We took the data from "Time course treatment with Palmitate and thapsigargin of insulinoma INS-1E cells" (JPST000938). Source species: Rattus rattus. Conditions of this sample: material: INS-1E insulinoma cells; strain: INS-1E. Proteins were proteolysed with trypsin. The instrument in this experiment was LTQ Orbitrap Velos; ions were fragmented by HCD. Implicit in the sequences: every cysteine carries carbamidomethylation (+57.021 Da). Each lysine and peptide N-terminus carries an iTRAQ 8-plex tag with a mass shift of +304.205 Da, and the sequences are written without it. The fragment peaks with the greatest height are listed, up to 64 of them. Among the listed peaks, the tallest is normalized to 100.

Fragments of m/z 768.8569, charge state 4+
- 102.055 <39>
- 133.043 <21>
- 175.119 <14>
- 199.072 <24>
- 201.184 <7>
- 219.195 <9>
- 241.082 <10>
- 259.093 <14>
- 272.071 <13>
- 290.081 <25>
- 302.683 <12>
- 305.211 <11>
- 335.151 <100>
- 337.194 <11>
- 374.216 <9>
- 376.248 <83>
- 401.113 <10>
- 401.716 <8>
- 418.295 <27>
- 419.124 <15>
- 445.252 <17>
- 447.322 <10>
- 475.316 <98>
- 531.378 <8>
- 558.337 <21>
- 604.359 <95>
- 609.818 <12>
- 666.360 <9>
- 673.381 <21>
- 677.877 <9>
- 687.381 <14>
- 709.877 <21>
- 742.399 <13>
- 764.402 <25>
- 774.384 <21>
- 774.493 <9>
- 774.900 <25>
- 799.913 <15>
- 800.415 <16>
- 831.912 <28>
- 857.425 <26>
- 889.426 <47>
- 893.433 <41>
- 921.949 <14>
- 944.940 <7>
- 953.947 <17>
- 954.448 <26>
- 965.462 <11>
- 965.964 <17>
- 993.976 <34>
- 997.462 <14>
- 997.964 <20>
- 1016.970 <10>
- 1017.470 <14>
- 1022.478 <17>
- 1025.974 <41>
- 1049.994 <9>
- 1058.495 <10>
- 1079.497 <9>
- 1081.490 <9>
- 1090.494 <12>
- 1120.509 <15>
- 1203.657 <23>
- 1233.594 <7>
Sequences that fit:
1. AVECEEGSEDDESLREM(+15.99)VELAAQR (confidence 99%)
Molecular formula: C116[13C]7H202N35[15N]O51S2
Theoretical neutral mass: 3071.3966 Da
Share of listed intensity explained: 73%
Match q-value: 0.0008
Neutral mass: 3071.398 Da
Order not shown by the fragments: C4-E5, D11-E12, R15-V18, A22-Q23
Peak identities: 102.06 Imm-E, 133.04 Imm-C(cam), 175.12 y(1)+, 241.08 int(EE-H2O), 259.09 int(EE), 272.07 int(EC-H2O), 290.08 int(EC), 305.21 whole tag, 374.22 y(3)+, 376.25 b(1)+, 401.11 int(ECE-H2O), 419.12 int(ECE), 445.25 y(4)+, 447.32 a(2)+, 475.32 b(2)+, 558.34 y(5)+, 604.36 b(3)+, 609.82 y(10)++, 666.36 y(11)++, 677.88 y(12)-CH4SO++, 687.38 y(6)+, 709.88 y(12)++, 799.91 y(14)-CH4SO++, 800.42 y(14)-CH4SO++ isotope, 831.91 y(14)++, 857.43 y(15)-CH4SO++, 889.43 y(15)++, 893.43 b(5)+, 921.95 y(16)-CH4SO++, 944.94 y(16)-H2O++, 953.95 y(16)++, 954.45 y(16)++ isotope, 965.46 y(17)-CH4SO++, 965.96 y(17)-CH4SO++ isotope, 993.98 y(18)-CH4SO++, 997.46 y(17)++, 997.96 y(17)++ isotope, 1016.97 y(18)-H2O++, 1017.47 y(18)-H2O++ isotope, 1022.48 b(6)+, 1025.97 y(18)++, 1058.50 y(19)-CH4SO++, 1079.50 b(7)+, 1081.49 y(19)-H2O++, 1090.49 y(19)++